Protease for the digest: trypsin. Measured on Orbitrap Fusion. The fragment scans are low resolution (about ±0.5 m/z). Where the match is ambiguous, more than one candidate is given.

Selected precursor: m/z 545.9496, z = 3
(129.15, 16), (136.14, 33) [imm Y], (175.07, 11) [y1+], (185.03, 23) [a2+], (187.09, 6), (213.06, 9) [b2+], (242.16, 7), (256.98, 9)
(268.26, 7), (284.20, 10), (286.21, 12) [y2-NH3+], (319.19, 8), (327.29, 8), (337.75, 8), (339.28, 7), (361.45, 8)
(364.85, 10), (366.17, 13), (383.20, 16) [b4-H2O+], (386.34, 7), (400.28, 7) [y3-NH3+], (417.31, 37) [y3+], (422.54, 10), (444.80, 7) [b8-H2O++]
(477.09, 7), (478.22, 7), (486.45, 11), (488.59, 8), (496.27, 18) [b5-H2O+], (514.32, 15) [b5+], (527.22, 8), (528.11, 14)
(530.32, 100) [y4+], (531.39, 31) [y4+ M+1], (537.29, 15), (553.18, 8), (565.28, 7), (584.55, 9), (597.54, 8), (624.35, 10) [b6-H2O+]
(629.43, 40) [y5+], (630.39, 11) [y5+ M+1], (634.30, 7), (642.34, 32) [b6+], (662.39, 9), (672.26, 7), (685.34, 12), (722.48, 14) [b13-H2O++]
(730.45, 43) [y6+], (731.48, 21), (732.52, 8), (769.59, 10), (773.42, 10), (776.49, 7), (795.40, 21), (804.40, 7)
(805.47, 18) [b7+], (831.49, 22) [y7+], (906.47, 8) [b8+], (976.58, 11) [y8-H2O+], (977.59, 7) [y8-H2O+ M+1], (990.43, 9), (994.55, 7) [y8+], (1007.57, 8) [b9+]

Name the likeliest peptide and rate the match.
DPSTLQYTTVINQR
P(correct): 0.99

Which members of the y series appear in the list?
y1, y3, y4, y5, y6, y7 and y8.

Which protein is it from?
(thale cress) hypothetical protein (AT9943_LOCUS201, A0A7G2DQB0), residues 39 to 52; the same sequence is also encoded elsewhere (other genes: 3).

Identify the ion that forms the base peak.
m/z 530.32 is y4+: the last 4 residues (INQR), charge 1+.